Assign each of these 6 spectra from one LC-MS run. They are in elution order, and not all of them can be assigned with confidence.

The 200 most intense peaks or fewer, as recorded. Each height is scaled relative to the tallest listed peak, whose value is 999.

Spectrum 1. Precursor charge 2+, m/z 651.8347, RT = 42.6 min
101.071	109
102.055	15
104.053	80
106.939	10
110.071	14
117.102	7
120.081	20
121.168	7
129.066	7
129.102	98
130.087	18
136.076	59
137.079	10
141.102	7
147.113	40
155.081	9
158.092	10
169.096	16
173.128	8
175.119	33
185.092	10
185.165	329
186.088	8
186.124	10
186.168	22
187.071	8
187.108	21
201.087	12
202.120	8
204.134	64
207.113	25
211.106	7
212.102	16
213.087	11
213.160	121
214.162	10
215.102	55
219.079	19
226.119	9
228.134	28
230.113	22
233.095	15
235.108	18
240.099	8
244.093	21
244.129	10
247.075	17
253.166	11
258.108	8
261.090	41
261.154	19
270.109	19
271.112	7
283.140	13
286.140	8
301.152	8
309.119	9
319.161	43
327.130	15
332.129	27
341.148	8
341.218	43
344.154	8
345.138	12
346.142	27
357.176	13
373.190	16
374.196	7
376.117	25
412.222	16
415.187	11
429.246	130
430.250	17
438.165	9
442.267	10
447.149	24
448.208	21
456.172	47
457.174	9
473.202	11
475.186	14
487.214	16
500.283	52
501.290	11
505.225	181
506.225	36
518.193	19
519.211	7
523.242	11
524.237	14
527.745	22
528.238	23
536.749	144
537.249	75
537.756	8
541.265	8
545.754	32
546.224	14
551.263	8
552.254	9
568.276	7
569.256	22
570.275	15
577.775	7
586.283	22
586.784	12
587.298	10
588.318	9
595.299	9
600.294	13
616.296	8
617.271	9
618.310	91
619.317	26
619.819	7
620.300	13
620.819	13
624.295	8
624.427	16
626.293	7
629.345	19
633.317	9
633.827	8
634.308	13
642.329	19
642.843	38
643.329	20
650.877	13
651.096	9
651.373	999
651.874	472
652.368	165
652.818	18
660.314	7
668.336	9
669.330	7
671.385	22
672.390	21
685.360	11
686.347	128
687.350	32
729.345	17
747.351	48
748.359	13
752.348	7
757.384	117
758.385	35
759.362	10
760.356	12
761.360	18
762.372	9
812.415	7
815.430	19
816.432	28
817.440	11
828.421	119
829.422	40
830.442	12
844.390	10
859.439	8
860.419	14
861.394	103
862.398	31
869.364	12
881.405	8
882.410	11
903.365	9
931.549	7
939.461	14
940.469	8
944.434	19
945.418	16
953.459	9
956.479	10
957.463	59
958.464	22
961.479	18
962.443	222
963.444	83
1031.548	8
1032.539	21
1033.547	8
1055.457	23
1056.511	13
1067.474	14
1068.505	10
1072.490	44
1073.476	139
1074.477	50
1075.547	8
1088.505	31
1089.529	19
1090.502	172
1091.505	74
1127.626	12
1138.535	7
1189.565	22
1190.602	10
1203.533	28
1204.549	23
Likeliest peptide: LVQTNEIGEDGK
Confidence: strong, 90%
Modified residues: none
Error: +6.5 ppm
Share of listed intensity explained: 40%
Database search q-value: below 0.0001
Assignments: 185.165: a2 | 962.443: y9 | 505.225: y5 | 1090.502: y10 | 536.749: y10-H2O^2 | 1073.476: y10-NH3 | 213.160: b2 | 101.071: immonium Q | 861.394: y8 | 129.102: y1-H2O | 618.310: y6 | 963.444: y9 iso1 | 537.249: y10-H2O^2 iso1 | 1091.505: y10 iso1 | 204.134: y2 | 1074.477: y10-NH3 iso1 | 747.351: y7 | 1072.490: y10-H2O | 319.161: y3 | 341.218: b3 | 147.113: y1 | 506.225: y5 iso1 | 545.754: y10^2 | 862.398: y8 iso1 | 228.134: int. VQ | 619.317: y6 iso1 | 586.283: y11-H2O^2 | 230.113: int. QT | 186.168: a2 iso1 | 1189.565: y11 | 448.208: y4 | 187.108: y2-NH3 | 244.093: int. NE | 944.434: y9-H2O | 130.087: y1-NH3 | 729.345: y7-H2O | 212.102: int. QT-H2O | 945.418: y9-NH3 | 487.214: y5-H2O | 327.130: int. TNE-H2O | 102.055: immonium E | 600.294: y6-H2O | 748.359: y7 iso1 | 357.176: int. NEI | 345.138: int. TNE | 586.784: y11-H2O^2 iso1 | 473.202: int. QTNE | 442.267: b4 | 214.162: b2 iso1 | 186.124: y2-H2O | 202.120: int. QT-CO | 537.756: y10-H2O^2 iso2 | 301.152: y3-H2O | 344.154: int. QTN | 187.071: int. GE | 1138.535: b11-H2O
Another precursor seems to contribute: VDMEAAGEAPANK, 2+, precursor 651.80. Ions: 215.102: b2 | 261.154: y2 | 346.142: b3 | 429.246: y4 | 475.186: b4 | 500.283: y5 | 546.224: b5 | 686.347: y7 | 757.384: y8 | 828.421: y9 | 957.463: y10 | 1088.505: y11 | 1203.533: y12

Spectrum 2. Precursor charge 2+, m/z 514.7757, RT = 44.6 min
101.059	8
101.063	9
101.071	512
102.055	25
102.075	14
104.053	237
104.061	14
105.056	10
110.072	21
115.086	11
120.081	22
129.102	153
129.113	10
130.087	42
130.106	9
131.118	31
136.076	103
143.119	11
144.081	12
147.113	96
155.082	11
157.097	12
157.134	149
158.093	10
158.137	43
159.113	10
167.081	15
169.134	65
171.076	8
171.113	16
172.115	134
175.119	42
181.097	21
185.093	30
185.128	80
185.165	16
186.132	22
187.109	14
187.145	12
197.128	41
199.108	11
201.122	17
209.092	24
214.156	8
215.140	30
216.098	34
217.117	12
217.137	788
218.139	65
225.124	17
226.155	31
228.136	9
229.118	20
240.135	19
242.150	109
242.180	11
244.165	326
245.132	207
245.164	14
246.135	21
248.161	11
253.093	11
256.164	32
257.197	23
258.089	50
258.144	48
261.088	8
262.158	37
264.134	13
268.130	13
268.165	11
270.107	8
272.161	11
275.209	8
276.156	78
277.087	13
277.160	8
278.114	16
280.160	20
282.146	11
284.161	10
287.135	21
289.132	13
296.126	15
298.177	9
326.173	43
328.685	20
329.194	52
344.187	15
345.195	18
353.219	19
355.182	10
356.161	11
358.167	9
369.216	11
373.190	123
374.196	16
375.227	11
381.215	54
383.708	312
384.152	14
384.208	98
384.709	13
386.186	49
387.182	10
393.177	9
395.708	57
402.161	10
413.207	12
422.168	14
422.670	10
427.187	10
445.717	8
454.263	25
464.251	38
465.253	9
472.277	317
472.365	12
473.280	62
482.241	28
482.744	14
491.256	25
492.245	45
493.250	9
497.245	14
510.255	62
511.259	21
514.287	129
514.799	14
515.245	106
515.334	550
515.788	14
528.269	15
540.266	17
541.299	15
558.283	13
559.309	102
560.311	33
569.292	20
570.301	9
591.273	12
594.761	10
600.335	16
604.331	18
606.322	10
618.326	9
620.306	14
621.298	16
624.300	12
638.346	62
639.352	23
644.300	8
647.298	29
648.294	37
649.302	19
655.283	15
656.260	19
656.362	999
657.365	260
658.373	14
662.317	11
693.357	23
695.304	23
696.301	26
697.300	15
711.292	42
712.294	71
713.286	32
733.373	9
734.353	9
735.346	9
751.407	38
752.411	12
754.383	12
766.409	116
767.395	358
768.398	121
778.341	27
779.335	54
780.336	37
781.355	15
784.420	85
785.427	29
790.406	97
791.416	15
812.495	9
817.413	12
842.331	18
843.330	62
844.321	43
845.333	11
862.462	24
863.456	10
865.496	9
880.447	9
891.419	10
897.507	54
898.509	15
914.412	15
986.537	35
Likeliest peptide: MLQPSPVEK
Confidence: very strong, 99%
Modified residues: none
Error: -0.4 ppm
Share of listed intensity explained: 60%
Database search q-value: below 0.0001
Assignments: 656.362: y6 | 217.137: a2 | 101.071: immonium Q | 767.395: y7-NH3 | 472.277: y4 | 383.708: y7-H2O^2 | 657.365: y6 iso1 | 104.053: immonium M | 245.132: b2 | 129.102: y1-H2O | 373.190: b3 | 768.398: y7-NH3 iso1 | 766.409: y7-H2O | 242.150: int. LQ | 559.309: y5 | 384.208: y7-H2O^2 iso1 | 147.113: y1 | 784.420: y7 | 276.156: y2 | 169.134: int. PV-CO | 218.139: a2 iso1 | 510.255: int. PSPVE | 473.280: y4 iso1 | 638.346: y6-H2O | 381.215: int. PSPV | 897.507: y8 | 258.144: y2-H2O | 326.173: int. PVE | 130.087: y1-NH3 | 197.128: int. PV | 560.311: y5 iso1 | 185.093: int. PS | 785.427: y7 iso1 | 102.055: immonium E | 454.263: y4-H2O | 639.352: y6-H2O iso1 | 246.135: b2 iso1 | 511.259: int. PSPVE iso1 | 229.118: int. VE | 280.160: y5^2 | 328.685: y6^2 | 345.195: a3 | 201.122: int. VE-CO | 374.196: b3 iso1 | 541.299: y5-H2O | 167.081: int. PS-H2O | 898.509: y8 iso1 | 102.075: immonium Q iso1 | 658.373: y6 iso2 | 384.709: y7-H2O^2 iso2 | 264.134: int. PSP-H2O | 157.097: int. PS-CO | 375.227: y3 | 356.161: b3-NH3 | 282.146: int. PSP | 284.161: int. SPV | 355.182: b3-H2O | 105.056: immonium M iso1 | 130.106: y1-H2O iso1 | 277.160: y2 iso1 | 214.156: int. LQ-CO

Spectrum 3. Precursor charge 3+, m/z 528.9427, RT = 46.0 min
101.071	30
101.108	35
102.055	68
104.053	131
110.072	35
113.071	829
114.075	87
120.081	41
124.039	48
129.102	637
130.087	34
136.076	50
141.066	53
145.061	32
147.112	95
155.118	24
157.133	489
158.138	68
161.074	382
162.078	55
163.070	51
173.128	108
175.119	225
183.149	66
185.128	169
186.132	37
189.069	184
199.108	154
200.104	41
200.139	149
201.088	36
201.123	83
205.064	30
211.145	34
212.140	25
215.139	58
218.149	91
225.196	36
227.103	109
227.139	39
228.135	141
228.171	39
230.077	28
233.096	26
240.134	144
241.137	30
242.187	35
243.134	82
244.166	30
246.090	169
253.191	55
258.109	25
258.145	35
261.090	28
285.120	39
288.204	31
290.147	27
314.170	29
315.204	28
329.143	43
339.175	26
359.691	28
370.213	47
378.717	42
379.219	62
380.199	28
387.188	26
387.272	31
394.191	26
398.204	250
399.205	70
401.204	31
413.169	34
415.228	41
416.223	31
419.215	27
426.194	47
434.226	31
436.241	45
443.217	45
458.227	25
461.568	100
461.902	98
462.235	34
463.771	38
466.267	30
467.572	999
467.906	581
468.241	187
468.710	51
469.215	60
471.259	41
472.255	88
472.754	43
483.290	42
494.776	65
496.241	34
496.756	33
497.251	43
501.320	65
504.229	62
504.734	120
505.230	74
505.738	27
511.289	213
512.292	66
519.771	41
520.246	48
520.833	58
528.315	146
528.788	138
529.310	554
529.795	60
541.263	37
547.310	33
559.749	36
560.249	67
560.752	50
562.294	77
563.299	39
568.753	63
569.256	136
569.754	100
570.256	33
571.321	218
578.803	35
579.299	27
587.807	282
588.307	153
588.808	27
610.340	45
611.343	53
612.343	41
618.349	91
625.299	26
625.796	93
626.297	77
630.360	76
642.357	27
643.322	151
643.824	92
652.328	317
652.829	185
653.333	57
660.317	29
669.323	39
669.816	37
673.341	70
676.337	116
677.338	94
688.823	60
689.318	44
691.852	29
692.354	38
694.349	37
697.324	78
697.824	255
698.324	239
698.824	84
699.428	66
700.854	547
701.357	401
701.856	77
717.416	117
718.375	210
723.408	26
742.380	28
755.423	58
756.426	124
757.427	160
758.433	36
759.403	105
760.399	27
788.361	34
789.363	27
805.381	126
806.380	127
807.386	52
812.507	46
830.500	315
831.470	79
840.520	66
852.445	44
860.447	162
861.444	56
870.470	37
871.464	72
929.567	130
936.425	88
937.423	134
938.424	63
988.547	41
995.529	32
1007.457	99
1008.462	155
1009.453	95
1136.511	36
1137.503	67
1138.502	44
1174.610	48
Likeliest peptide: ALPEGEKTEENVLR
Confidence: strong, 90%
Modified residues: none
Error: -5.8 ppm
Share of listed intensity explained: 31%
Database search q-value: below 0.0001
Assignments: 467.572: y12^3 | 467.906: y12^3 iso1 | 700.854: y12^2 | 157.133: a2 | 701.357: y12^2 iso1 | 652.328: y11^2 | 587.807: y10^2 | 175.119: y1 | 468.241: y12^3 iso2 | 652.829: y11^2 iso1 | 185.128: b2 | 860.447: y7 | 588.307: y10^2 iso1 | 643.322: y11-H2O^2 | 759.403: y6 | 643.824: y11-H2O^2 iso1 | 701.856: y12^2 iso2 | 630.360: y5 | 102.055: immonium E | 158.138: a2 iso1 | 501.320: y4 | 494.776: y8^2 | 653.333: y11^2 iso2 | 861.444: y7 iso1 | 1174.610: y10 | 988.547: y8 | 692.354: y12-H2O^2 iso1 | 541.263: int. PEGEK | 186.132: b2 iso1 | 101.108: immonium K | 578.803: y10-H2O^2 | 413.169: int. PEGE | 288.204: y2 | 387.272: y3 | 691.852: y12-H2O^2 | 742.380: y6-NH3 | 380.199: y6^2 | 760.399: y6 iso1 | 588.808: y10^2 iso2
Another precursor seems to contribute: KVIVAITDAK, 2+, precursor 529.33. Ions: 147.112: y1 | 218.149: y2 | 228.171: b2 | 434.226: y4 | 547.310: y5 | 618.349: y6 | 717.416: y7 | 830.500: y8 | 840.520: b8 | 929.567: y9

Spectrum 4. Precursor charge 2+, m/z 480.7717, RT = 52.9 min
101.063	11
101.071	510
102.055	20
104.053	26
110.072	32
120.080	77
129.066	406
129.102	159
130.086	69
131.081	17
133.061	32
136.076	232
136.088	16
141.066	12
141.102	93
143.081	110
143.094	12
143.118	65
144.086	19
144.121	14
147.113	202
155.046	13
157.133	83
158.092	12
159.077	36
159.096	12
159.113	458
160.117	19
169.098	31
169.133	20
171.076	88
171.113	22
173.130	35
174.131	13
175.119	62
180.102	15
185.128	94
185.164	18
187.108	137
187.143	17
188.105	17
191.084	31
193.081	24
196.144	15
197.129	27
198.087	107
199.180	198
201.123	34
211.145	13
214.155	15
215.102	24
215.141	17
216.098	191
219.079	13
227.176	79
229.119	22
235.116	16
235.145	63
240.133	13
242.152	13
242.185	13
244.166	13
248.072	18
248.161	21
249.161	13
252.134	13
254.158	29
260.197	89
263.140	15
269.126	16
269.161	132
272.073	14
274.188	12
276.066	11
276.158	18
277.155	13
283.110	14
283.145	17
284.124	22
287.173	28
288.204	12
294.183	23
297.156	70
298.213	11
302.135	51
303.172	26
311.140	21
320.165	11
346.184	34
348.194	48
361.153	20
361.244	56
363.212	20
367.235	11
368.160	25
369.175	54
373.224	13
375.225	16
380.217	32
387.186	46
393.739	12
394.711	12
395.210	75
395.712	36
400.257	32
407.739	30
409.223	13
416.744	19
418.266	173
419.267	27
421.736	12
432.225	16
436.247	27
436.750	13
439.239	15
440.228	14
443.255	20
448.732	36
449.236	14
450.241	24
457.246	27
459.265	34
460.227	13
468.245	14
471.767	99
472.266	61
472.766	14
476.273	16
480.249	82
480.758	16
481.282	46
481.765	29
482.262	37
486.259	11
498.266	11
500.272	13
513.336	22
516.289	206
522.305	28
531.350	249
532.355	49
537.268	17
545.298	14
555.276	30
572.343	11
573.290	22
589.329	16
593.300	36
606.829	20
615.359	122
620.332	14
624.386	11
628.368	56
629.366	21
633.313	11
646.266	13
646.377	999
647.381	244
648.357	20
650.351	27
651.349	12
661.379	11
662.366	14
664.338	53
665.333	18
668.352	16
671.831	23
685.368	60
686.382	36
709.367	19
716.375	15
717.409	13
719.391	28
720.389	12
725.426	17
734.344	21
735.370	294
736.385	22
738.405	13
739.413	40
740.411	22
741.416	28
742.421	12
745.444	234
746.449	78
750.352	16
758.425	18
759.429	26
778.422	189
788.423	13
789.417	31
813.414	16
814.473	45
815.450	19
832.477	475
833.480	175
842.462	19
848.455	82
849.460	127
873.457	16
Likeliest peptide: GASVDLGTIK
Confidence: very strong, 99%
Modified residues: none
Error: +0.1 ppm
Share of listed intensity explained: 54%
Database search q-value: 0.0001
Assignments: 646.377: y6 | 101.071: a2 | 832.477: y8 | 159.113: int. SV-CO | 129.066: b2 | 531.350: y5 | 647.381: y6 iso1 | 745.444: y7 | 147.113: y1 | 216.098: b3 | 833.480: y8 iso1 | 418.266: y4 | 129.102: y1-H2O | 187.108: int. SV | 198.087: b3-H2O | 471.767: prec-H2O^2 | 260.197: y2 | 746.449: y7 iso1 | 297.156: b4-H2O | 130.086: y1-NH3 | 143.118: int. LG-CO | 472.266: prec-H2O^2 iso1 | 361.244: y3 | 628.368: y6-H2O | 302.135: int. SVD | 532.355: y5 iso1 | 387.186: int. DLGT | 814.473: y8-H2O | 159.077: int. AS | 201.123: int. DL-CO | 400.257: y4-H2O | 169.098: int. SV-H2O | 407.739: y8-H2O^2 | 419.267: y4 iso1 | 215.102: int. VD | 284.124: int. SVD-H2O | 229.119: int. DL | 513.336: y5-H2O | 171.113: int. LG | 629.366: y6-H2O iso1 | 443.255: y9-H2O^2 | 815.450: y8-NH3 | 160.117: int. SV-CO iso1 | 416.744: y8^2 | 188.105: a3 | 131.081: int. AS-CO | 472.766: prec-H2O^2 iso2 | 144.121: int. LG-CO iso1 | 373.224: y7^2 | 242.185: y2-H2O | 141.066: int. AS-H2O
Another precursor seems to contribute: ILAASMVEK, 2+, precursor 481.27. Ions: 227.176: b2 | 276.158: y2 | 298.213: b3 | 375.225: y3 | 593.300: y5 | 735.370: y7 | 848.455: y8

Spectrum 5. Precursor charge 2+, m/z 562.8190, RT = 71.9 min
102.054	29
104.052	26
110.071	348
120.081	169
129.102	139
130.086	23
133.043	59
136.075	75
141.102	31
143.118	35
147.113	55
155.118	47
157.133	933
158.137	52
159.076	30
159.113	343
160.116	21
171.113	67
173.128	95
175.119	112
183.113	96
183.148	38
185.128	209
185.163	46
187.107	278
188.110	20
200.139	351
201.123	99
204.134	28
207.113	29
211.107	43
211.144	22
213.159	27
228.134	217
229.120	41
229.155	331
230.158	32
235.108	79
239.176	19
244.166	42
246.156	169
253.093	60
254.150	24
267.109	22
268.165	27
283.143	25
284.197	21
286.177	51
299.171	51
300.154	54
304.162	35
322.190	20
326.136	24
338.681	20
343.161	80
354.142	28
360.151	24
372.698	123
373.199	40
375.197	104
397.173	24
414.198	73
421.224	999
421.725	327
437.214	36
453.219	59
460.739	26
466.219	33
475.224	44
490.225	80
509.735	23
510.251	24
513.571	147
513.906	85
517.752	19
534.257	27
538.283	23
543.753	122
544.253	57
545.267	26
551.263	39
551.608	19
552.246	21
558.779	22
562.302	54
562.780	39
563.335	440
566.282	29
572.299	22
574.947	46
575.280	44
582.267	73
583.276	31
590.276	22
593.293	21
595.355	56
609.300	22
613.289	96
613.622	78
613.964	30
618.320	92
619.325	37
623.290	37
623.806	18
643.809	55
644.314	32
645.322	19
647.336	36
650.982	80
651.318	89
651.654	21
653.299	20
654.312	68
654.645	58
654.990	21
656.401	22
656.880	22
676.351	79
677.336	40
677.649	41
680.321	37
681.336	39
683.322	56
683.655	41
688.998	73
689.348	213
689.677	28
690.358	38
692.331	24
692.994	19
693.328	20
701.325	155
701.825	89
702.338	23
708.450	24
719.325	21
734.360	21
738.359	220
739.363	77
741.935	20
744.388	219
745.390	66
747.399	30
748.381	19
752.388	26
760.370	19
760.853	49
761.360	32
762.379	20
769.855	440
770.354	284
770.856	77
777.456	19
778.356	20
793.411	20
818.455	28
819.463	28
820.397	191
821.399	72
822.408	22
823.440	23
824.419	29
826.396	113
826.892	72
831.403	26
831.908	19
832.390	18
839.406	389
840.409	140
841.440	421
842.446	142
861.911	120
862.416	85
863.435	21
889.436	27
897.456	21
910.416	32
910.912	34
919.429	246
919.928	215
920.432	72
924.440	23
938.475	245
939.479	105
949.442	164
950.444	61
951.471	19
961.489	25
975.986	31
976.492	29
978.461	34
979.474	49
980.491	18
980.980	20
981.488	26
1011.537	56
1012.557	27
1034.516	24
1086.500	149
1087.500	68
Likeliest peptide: IGIPPLTEER
Confidence: strong, 95%
Modified residues: none
Error: -0.2 ppm
Share of listed intensity explained: 17%
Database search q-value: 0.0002
Assignments: 421.224: y7^2 | 841.440: y7 | 421.725: y7^2 iso1 | 744.388: y6 | 842.446: y7 iso1 | 372.698: y6^2 | 175.119: y1 | 171.113: b2 | 745.390: y6 iso1 | 1011.537: y9 | 373.199: y6^2 iso1 | 647.336: y5 | 304.162: y2 | 143.118: a2 | 824.419: y7-NH3 | 102.054: immonium E | 284.197: b3
Another precursor seems to contribute: ALNLDAIHDTVHEMAKDEAR, 4+, precursor 563.03. Ions: 185.128: b2 | 246.156: y2 | 299.171: b3 | 375.197: y3 | 490.225: y4 | 618.320: y5 | 820.397: y7 | 949.442: y8 | 1086.500: y9

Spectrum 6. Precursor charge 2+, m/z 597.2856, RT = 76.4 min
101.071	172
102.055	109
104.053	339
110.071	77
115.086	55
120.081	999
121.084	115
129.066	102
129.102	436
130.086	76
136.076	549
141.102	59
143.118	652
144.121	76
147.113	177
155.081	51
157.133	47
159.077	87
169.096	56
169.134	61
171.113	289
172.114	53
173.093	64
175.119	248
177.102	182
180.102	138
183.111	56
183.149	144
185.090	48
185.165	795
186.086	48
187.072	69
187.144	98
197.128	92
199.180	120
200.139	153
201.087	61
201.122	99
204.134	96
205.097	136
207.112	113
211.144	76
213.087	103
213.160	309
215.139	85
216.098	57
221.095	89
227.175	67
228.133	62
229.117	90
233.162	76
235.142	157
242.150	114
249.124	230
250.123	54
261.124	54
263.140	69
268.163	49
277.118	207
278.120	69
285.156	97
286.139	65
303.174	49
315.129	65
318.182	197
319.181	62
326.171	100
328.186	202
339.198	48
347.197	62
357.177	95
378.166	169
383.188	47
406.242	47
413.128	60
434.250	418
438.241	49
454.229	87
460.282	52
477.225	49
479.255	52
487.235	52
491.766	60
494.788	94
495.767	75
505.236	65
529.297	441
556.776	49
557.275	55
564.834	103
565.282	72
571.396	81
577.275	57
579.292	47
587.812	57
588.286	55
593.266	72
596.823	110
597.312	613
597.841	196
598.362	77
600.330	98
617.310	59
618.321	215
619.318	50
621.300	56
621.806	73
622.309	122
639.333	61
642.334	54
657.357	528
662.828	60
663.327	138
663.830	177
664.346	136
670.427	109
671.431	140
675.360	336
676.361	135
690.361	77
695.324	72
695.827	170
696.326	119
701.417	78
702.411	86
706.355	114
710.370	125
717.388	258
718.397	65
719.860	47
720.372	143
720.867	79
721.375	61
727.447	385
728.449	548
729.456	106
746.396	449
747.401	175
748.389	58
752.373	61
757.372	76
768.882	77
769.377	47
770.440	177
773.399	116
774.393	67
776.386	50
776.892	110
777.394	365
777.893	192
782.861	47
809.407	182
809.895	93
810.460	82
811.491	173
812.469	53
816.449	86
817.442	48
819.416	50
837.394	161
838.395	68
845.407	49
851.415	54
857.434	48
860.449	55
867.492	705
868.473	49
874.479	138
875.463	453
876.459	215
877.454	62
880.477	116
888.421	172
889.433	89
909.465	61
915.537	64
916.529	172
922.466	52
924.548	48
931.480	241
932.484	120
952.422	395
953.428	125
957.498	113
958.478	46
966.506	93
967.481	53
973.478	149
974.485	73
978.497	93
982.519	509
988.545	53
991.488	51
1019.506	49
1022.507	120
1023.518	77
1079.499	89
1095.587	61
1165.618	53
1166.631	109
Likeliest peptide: AGLDM(+15.99)LRAEMA
Confidence: moderate, 80%
Next best: AGLDMLRSEMA (very weak, 10%)
The fragments do not clearly separate these candidates.
Assignments under the best match: 952.422: y8 | 104.053: immonium M | 101.071: a2 | 888.421: y8-CH4SO | 837.394: y7 | 973.478: b9 | 953.428: y8 iso1 | 773.399: b7 | 242.150: b3 | 102.055: immonium E | 129.066: b2 | 357.177: b4 | 221.095: y2 | 690.361: y6 | 974.485: b9 iso1 | 838.395: y7 iso1 | 577.275: y5 | 588.286: prec-H2O^2
Another precursor seems to contribute: VIDPLGAPLDGK, 2+, precursor 597.84. Ions: 147.113: y1 | 204.134: y2 | 213.160: b2 | 328.186: b3 | 529.297: y5 | 657.357: y7 | 770.440: y8 | 867.492: y9 | 982.519: y10

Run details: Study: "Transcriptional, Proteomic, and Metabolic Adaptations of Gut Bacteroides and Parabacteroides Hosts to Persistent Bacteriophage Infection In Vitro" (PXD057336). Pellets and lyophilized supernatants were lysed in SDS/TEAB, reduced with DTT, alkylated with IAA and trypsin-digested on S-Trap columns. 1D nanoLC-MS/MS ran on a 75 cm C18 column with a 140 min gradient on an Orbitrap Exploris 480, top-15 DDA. The proteins had been digested by trypsin. The peptide ions were fragmented by HCD; the mass spectrometer was Orbitrap Exploris 480.